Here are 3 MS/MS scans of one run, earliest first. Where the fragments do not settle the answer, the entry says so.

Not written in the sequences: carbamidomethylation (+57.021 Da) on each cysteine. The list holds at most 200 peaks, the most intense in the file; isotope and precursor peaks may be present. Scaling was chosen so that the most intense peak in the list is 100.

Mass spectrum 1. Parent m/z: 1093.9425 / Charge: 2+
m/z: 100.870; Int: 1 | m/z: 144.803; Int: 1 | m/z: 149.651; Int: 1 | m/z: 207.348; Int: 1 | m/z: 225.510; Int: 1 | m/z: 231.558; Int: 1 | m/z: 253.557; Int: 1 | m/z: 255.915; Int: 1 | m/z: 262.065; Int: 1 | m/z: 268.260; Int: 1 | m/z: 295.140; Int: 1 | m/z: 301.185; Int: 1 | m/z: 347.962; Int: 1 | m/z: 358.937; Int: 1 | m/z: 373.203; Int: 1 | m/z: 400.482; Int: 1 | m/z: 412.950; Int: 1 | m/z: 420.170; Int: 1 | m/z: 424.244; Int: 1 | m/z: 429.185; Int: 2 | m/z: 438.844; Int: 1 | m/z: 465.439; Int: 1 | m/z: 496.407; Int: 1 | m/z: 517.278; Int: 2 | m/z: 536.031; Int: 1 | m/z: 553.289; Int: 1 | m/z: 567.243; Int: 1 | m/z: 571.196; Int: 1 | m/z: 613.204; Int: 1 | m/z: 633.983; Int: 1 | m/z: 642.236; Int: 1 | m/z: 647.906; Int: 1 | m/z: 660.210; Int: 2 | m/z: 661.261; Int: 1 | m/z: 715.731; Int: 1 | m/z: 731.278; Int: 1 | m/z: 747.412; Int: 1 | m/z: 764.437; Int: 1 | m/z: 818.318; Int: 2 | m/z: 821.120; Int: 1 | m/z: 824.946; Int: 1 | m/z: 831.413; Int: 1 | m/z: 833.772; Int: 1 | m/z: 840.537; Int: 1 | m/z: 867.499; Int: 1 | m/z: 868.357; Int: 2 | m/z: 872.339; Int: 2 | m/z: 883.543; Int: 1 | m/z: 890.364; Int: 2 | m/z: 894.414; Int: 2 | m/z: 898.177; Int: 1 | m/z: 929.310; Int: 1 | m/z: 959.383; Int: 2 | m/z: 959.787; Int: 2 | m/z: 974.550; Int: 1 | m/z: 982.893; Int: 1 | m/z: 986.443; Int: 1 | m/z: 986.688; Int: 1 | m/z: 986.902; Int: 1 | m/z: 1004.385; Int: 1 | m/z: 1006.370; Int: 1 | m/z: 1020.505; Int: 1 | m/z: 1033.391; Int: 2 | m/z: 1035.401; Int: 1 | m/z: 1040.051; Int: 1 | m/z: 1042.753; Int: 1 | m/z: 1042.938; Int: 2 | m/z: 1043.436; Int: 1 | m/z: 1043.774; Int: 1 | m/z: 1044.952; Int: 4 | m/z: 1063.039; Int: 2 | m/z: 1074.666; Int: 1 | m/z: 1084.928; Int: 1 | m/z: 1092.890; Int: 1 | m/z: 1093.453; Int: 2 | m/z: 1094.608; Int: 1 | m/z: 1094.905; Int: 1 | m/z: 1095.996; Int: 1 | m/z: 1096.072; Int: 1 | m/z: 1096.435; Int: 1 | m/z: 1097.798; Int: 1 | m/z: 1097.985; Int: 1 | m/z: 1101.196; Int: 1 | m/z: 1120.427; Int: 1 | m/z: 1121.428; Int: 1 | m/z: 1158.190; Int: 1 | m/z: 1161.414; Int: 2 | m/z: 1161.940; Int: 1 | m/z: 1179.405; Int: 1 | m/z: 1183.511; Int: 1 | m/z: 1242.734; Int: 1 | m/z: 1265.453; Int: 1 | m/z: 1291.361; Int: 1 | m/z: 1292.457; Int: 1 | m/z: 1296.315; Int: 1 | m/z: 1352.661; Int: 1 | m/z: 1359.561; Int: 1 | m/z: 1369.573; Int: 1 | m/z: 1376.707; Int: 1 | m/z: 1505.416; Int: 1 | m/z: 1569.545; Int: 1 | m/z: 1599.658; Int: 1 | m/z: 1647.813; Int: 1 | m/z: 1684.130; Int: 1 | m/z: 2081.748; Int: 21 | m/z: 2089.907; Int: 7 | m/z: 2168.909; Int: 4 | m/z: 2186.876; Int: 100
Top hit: SEGEGEAASADDGSLNTS[+79.9663]GAGPK, 25%; else SEGEGEAASADDGS[+79.9663]LNTSGAGPK, 20%; else SEGEGEAASADDGSLNT[+79.9663]SGAGPK, 15%; else anything else, 40%
Too few site-determining ions to place the modification firmly.
Observed mass: 2185.870 Da
Peak identities under the best match: 301.185 = y3 | 571.196 = b6-H2O | 642.236 = b7-H2O | 731.278 = b8 | 818.318 = b9 | 1004.385 = b11 | 1044.952 = precursor-H3PO4^2 | 1084.928 = precursor-H2O^2 | 1183.511 = y12 | 1369.573 = y14 | 2186.876 = precursor

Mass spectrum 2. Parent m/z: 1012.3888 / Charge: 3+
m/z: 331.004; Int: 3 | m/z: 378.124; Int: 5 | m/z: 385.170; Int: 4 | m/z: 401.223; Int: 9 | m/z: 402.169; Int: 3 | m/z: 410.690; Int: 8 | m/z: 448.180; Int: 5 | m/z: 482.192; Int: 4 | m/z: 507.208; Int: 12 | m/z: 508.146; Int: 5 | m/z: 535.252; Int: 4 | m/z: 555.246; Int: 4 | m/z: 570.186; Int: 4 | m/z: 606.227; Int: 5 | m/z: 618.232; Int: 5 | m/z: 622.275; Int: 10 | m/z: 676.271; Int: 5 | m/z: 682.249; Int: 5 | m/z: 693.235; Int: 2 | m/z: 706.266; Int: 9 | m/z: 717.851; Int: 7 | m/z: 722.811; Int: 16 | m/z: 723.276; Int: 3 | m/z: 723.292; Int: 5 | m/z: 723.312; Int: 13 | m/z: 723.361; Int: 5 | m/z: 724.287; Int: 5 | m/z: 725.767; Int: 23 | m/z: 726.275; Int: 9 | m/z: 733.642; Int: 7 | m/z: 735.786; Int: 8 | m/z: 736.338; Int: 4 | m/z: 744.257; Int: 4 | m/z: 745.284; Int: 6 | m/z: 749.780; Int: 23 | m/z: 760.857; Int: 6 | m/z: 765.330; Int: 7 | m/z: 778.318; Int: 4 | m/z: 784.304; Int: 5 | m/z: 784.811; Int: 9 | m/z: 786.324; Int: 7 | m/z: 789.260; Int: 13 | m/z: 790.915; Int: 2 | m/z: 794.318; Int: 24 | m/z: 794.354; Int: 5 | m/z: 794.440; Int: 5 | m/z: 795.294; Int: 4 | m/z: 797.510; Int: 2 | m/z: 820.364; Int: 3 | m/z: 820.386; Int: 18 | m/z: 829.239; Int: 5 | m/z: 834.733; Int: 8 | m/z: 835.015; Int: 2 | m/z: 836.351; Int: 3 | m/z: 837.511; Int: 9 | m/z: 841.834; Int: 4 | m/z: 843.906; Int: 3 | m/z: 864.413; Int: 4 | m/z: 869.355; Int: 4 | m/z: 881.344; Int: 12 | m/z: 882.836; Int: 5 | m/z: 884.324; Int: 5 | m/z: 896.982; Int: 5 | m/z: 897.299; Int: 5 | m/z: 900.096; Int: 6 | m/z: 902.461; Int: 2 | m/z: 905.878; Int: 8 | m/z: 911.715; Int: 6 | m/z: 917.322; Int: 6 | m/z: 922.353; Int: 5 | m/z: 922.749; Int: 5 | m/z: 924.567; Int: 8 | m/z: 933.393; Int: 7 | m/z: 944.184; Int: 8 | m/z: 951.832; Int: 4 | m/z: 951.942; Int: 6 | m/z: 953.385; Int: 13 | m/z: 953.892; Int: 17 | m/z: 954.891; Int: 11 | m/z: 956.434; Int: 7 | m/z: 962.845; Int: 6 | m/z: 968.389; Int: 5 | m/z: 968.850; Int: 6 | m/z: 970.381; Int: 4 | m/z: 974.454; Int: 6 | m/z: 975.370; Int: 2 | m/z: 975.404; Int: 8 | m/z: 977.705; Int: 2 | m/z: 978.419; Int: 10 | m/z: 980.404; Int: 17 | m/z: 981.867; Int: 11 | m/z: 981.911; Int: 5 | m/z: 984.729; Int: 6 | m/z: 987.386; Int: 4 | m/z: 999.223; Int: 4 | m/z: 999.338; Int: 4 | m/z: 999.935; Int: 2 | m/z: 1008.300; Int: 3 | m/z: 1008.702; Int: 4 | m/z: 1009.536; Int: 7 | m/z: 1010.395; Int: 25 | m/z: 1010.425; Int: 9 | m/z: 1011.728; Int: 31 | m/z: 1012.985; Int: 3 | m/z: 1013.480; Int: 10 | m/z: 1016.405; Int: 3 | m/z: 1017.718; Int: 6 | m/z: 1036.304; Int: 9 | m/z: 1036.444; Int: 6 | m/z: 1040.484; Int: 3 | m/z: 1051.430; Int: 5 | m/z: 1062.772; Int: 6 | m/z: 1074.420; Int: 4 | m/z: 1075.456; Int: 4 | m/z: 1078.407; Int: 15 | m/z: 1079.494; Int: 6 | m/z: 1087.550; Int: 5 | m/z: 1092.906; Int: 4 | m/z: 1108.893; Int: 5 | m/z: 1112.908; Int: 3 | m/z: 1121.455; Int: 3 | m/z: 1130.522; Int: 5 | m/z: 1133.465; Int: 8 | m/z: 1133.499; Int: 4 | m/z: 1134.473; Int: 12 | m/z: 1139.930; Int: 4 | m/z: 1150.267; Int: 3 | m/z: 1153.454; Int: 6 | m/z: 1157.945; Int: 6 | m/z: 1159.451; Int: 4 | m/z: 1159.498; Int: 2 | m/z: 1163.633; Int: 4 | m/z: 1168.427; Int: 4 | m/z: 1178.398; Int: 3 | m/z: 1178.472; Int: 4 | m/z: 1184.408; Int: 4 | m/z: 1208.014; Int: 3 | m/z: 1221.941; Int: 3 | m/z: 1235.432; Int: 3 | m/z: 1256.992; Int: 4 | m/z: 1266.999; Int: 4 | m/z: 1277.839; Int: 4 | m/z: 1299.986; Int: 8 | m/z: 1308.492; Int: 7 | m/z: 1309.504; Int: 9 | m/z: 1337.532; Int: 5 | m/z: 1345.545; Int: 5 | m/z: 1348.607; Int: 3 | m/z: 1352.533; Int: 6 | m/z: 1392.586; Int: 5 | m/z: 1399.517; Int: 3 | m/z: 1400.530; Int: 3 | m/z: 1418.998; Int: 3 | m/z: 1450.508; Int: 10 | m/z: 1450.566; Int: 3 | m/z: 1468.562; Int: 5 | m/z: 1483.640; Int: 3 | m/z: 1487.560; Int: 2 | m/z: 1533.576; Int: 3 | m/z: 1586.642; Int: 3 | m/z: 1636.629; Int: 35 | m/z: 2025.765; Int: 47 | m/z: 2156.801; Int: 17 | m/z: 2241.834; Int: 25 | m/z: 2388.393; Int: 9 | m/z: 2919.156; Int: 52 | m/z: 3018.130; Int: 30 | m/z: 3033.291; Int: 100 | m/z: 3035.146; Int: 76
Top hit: SSSSASSEASETCQSVSECSS[+79.9663]PTSDWSK, 75%; else SSSSASSEASETCQSVSECS[+79.9663]SPTSDWSK, 20%
Too few site-determining ions to place the modification firmly.
Protein: Protein MTSS 2 (MTSS2, Q765P7)
Protein positions: 353-380
Observed mass: 3034.145 Da
Peak identities under the best match: 402.169 = b5-H2O | 410.690 = y7^2 | 507.208 = b6 | 535.252 = y4 | 622.275 = y5 | 682.249 = y11^2 | 723.292 = b8 | 725.767 = y12^2 | 726.275 = y12^2 13C | 794.318 = b9 | 820.386 = y7 | 881.344 = b10 | 882.836 = y15^2 | 962.845 = y16^2 | 987.386 = y8 | 1010.395 = b11 | 1074.420 = y9 | 1112.908 = y19-NH3^2 | 1299.986 = y23-NH3^2 | 1308.492 = y23^2 | 1352.533 = y12-H3PO4 | 1399.517 = b14 | 1400.530 = b14 13C | 1450.508 = y12 | 1468.562 = b15-H2O | 1636.629 = y14 | 2025.765 = y17 | 2241.834 = y19 | 3035.146 = precursor

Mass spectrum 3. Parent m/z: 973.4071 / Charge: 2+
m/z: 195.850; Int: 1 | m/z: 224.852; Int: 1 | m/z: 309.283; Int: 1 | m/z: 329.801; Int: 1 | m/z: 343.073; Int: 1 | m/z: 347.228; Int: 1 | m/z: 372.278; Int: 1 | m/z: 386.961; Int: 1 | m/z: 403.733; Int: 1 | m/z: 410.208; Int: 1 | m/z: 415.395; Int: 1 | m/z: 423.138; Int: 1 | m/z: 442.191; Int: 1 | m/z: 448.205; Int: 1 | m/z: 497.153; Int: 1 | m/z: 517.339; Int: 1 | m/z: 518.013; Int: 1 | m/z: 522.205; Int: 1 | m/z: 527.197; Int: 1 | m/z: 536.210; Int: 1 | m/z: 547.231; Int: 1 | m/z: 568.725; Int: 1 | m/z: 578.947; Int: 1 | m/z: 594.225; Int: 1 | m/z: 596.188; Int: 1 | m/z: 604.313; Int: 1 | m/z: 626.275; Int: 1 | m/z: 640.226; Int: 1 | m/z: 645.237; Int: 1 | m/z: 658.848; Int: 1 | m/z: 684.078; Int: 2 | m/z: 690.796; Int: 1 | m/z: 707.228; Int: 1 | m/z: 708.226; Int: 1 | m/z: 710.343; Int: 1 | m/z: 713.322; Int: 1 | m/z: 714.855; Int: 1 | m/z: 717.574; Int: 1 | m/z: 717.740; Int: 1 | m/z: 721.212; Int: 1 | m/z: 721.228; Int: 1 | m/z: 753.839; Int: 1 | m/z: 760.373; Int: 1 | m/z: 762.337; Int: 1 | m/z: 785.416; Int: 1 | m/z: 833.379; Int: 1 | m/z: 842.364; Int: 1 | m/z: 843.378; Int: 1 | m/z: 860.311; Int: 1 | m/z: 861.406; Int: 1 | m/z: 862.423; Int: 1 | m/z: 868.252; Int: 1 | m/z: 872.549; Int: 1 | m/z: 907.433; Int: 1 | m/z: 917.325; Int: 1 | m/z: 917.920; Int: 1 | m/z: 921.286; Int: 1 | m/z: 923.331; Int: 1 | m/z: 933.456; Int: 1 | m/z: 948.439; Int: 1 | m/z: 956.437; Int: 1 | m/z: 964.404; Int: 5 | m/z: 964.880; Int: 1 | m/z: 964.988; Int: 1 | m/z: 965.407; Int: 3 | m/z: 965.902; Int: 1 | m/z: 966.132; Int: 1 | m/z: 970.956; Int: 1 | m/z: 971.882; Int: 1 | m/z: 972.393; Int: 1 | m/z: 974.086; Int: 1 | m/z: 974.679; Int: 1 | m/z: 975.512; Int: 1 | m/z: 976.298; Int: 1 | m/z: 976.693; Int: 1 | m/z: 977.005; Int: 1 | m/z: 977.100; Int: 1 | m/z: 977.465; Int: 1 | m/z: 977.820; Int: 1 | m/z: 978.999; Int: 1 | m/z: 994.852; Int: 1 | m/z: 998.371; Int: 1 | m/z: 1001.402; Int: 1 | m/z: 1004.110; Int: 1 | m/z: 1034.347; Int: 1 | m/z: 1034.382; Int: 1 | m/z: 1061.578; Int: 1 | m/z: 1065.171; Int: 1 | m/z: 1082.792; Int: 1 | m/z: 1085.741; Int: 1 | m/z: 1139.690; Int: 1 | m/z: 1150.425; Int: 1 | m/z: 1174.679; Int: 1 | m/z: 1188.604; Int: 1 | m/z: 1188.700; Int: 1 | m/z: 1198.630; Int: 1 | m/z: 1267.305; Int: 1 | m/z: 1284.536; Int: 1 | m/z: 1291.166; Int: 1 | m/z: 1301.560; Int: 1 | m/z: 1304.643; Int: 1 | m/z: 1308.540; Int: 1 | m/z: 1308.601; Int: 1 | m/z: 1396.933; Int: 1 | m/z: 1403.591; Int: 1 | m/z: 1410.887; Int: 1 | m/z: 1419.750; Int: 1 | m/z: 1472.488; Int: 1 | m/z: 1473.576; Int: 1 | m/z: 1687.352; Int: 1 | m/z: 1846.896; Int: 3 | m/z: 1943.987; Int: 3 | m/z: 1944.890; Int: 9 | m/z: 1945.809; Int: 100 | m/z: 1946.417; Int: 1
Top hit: DFCSQSCLSTY[+79.9663]ELKK, 20%; else DFCSQSCLS[+79.9663]TYELKK, 15%; else DFCSQS[+79.9663]CLSTYELKK, 10%; else DFCSQSCLST[+79.9663]YELKK, 10%; else anything else, 45%
Too few site-determining ions to place the modification firmly.
Observed mass: 1944.800 Da
Peak identities under the best match: 423.138 = b3 | 517.339 = y4 | 708.226 = b6-NH3 | 753.839 = y12-NH3^2 | 760.373 = y5 | 762.337 = y12^2 | 842.364 = y13^2 | 861.406 = y6 | 868.252 = b7-NH3 | 948.439 = y7 | 964.404 = precursor-H2O^2 | 964.880 = precursor-NH3^2 | 998.371 = b8 | 1308.601 = y10 | 1945.809 = precursor

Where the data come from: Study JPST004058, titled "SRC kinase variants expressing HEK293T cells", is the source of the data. Origin (species): Homo sapiens. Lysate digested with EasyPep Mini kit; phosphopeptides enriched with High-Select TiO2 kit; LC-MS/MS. Sample details: strain: HEK293T; material: cell lysate; extract: TiO2 phosphopeptide enrichment. Digest: trypsin.